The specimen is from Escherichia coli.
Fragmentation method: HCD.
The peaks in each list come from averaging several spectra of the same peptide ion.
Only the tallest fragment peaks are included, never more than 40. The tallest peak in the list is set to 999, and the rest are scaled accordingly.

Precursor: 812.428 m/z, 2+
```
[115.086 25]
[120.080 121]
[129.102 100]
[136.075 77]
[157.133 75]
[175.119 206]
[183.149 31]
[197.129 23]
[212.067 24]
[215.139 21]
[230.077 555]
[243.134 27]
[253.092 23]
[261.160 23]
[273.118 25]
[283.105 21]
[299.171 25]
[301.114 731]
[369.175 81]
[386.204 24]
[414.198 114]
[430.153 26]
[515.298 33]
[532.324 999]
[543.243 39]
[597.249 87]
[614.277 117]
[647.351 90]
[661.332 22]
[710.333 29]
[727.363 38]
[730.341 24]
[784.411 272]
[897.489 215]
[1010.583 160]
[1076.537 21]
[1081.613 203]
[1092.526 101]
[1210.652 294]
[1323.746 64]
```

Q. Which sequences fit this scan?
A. DNAIEALLHDPLFR (confident, 99%)

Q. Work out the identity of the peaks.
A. 175.119 (y1 +R), 532.324 (y4 +PLF), 647.351 (y5 +D), 784.411 (y6 +H), 897.489 (y7 +L), 1010.583 (y8 +L), 1081.613 (y9 +A), 1210.652 (y10 +E), 1323.746 (y11 +I), 230.077 (b2 +DN), 301.114 (b3 +A), 414.198 (b4 +I), 543.243 (b5 +E), 614.277 (b6 +A), 727.363 (b7 +L), 1092.526 (b10 +LHD), 515.298 (y4-NH3), 212.067 (b2-H2O), 283.105 (b3-H2O), 597.249 (b6-NH3), 710.333 (b7-NH3), 273.118 (a3), 386.204 (a4), 215.139 (int IE-CO), 243.134 (int IE), 253.092 (int HD), 261.160 (int LF), 299.171 (int NAI), 120.080 (imm(F))

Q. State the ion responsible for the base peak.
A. At m/z 532.324 the ion is y4, which denotes the last 4 residues (PLFR), charge 1+.